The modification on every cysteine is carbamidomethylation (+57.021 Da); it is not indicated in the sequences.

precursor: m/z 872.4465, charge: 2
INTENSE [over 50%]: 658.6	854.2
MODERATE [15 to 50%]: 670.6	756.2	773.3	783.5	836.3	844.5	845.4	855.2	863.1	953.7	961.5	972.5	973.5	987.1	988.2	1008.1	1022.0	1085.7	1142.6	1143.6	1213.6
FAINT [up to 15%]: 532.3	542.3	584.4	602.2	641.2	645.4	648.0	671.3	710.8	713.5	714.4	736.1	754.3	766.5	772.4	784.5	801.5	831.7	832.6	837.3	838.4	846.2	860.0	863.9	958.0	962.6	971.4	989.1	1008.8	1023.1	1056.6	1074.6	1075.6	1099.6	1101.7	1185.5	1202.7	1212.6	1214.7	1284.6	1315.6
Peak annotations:
532.3	y4
645.4	y5
773.3	y6
844.5	y7
972.5	y8
1085.7	y9
1142.6	y10
1213.6	y11
1284.6	y12
801.5	y15++
602.2	b7
772.4	b9
971.4	b11
1099.6	b12
1212.6	b13
641.2	b8-H2O
754.3	b9-H2O
845.4	y7 M+1
973.5	y8 M+1
1143.6	y10 M+1
1214.7	y11 M+1
Best match: AATESAAGLQAQLDELR [99%]
Calculated mass: 1742.8799 Da; Precursor error: -0.8 ppm; Share of listed intensity explained: 32%; Bonds covered: 10 of 16; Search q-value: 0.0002; Protein match: NUA/TPR/MLP1-2-like domain-containing protein (CHLRE_11g468356v5, A0A2K3D847); Residues: 1430-1446; Organism: Chlamydomonas reinhardtii; Measured neutral mass: 1742.878 Da; Stretches of unproven order: T3-S5, D14-R17

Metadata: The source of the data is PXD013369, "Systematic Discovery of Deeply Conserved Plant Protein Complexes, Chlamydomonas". The sample analysed here came from Chlamydomonas reinhardtii. Sample details: run type: fraction series; strain: UTEX 2337 (cell wall-less); material: whole cells; extract: nuclear extract (CelLytic PN kit); method: size exclusion fractionation (BioSep-SEC-s4000), Orbitrap Fusion; fraction: 14. Cleavage enzyme: trypsin. Fragments were measured at unit resolution, so match them within 0.5 m/z.